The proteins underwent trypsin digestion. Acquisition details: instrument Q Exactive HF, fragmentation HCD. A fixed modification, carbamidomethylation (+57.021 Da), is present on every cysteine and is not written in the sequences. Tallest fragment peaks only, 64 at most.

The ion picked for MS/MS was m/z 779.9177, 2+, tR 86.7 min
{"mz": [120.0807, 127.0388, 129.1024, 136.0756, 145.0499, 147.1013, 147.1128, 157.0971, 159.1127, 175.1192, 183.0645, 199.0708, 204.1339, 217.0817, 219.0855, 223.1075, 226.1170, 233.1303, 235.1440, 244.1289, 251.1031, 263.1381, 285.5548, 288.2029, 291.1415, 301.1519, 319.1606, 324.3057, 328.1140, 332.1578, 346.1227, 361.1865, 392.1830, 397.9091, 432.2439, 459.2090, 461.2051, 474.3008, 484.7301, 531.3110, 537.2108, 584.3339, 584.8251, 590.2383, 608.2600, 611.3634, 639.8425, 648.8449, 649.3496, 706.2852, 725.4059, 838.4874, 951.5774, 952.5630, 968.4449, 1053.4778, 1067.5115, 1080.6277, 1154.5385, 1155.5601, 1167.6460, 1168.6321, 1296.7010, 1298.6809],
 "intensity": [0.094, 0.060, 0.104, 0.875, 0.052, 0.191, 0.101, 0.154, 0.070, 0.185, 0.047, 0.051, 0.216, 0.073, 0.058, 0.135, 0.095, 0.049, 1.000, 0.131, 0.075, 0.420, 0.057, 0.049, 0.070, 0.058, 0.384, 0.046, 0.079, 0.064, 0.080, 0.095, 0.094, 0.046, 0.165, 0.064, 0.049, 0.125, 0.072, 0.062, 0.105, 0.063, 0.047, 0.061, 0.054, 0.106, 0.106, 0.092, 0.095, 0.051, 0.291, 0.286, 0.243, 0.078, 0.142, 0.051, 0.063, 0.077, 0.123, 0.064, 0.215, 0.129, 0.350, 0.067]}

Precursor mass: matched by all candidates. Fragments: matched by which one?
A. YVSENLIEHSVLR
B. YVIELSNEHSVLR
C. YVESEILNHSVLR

Candidate C. Count of matched b and y ions: 8 for A, 7 for B and 15 for C.

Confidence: 0.99
Assigned peaks:
136.0756  imm(Y)
175.1192  y1
199.0708  int(ES-H2O)
217.0817  int(ES)
235.1440  a2
263.1381  b2
288.2029  y2
328.1140  int(ESE-H2O)
346.1227  int(ESE)
392.1830  b3
459.2090  int(ESEI)
461.2051  b4-H2O
474.3008  y4
584.3339  y10++
590.2383  b5-H2O
608.2600  b5
611.3634  y5
639.8425  y11-H2O++
648.8449  y11++
649.3496  y11++ 13C
725.4059  y6
838.4874  y7
951.5774  y8
1067.5115  b9-H2O
1080.6277  y9
1154.5385  b10-H2O
1167.6460  y10
1296.7010  y11